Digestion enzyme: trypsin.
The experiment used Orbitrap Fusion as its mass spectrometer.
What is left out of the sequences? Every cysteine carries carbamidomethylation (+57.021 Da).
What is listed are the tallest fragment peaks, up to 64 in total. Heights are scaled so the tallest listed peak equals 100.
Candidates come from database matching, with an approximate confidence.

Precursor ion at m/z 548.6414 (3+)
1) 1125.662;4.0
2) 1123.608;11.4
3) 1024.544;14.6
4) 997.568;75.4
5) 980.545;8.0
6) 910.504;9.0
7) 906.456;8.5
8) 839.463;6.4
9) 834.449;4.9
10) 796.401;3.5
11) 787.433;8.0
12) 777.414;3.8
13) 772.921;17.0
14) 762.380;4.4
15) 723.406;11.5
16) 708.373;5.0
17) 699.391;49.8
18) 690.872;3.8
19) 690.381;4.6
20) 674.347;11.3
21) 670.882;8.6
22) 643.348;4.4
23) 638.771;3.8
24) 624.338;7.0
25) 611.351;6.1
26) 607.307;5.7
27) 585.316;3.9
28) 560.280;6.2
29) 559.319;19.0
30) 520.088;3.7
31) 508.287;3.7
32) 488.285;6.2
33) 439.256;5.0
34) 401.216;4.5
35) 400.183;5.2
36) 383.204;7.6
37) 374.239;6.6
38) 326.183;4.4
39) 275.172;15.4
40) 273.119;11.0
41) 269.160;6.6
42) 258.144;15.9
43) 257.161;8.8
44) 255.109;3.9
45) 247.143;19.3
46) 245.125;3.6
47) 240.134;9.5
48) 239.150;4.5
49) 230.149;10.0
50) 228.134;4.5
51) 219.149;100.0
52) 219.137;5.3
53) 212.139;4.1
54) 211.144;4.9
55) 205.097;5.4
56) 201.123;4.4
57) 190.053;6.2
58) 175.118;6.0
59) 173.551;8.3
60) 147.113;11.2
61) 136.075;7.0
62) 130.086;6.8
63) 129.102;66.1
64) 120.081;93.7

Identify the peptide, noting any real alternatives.
VFGGGTKPLLDANVQK
Conf.: 99%

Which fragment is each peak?
y1 +K 147.113; y2 +Q 275.172; y3 +V 374.239; y4 +N 488.285; y5 +A 559.319; y6 +D 674.347; y7 +L 787.433; y9 +PL 997.568; y10 +K 1125.662; y13²⁺ +GGT 670.882; y14²⁺ +G 699.391; y15²⁺ +F 772.921; b2 +VF 247.143; y1-H2O 129.102; y1-NH3 130.086; y2-H2O 257.161; y2-NH3 258.144; y9-NH3 980.545; y14-H2O²⁺ 690.381; y14-NH3²⁺ 690.872; a2 219.149; int(FG) 205.097; int(PL) 211.144; int(TK-H2O) 212.139; int(VQ) 228.134; int(TK) 230.149; int(GGGT) 273.119; int(DANV) 400.183; int(PLLD) 439.256; int(PLLDAN) 624.338; imm. F 120.081

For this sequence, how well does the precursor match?
That is an error of -1.1 ppm, since the calculated m/z is 548.6420.

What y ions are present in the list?
y1, y2, y3, y4, y5, y6, y7, y9, y10, y13, y14 and y15.

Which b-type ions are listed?
b2.